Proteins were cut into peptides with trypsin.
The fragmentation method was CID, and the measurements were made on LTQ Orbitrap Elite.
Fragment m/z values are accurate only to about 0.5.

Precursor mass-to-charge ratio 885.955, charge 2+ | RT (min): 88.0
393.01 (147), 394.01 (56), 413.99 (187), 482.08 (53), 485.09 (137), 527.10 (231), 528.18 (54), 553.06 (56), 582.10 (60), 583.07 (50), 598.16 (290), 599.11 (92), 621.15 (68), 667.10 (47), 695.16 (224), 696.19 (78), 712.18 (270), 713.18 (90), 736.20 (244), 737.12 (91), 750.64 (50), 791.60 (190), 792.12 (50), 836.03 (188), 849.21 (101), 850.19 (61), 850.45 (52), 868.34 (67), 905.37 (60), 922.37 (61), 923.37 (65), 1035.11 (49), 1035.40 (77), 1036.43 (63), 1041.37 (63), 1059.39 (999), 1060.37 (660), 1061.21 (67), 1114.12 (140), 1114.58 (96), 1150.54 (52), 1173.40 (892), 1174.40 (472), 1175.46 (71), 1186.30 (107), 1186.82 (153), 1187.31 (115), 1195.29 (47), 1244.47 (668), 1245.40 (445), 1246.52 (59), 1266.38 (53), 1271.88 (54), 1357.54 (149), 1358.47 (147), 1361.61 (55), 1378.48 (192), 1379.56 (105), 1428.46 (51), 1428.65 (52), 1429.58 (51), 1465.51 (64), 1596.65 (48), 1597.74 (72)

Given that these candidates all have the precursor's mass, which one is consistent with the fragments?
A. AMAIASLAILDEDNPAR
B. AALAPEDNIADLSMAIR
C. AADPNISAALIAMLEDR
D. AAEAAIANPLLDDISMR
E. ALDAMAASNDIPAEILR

D, i.e. AAEAAIANPLLDDISMR. The counts of b and y ions that match are 3 for A, 3 for B, 3 for C, 21 for D and 3 for E.

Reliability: almost certain
Marked peaks: y3 (393.01), y5 (621.15), y6 (736.20), y7 (849.21), y9 (1059.39), y10 (1173.40), y11 (1244.47), y12 (1357.54), y13 (1428.65), b5 (413.99), b6 (527.10), b7 (598.16), b8 (712.18), b10 (922.37), b11 (1035.40), b12 (1150.54), b14 (1378.48), b15 (1465.51), b16 (1596.65), y9-H2O (1041.37), b8-NH3 (695.16), b9-NH3 (792.12), b10-NH3 (905.37), b14-NH3 (1361.61), y3 isotope (394.01), b6 isotope (528.18), b7 isotope (599.11), b8-NH3 isotope (696.19), b8 isotope (713.18), y6 isotope (737.12), y7 isotope (850.19), b11 isotope (1036.43), y9 isotope (1060.37), y10 isotope (1174.40), y11 isotope (1245.40), y12 isotope (1358.47), b14 isotope (1379.56), y13 isotope (1429.58)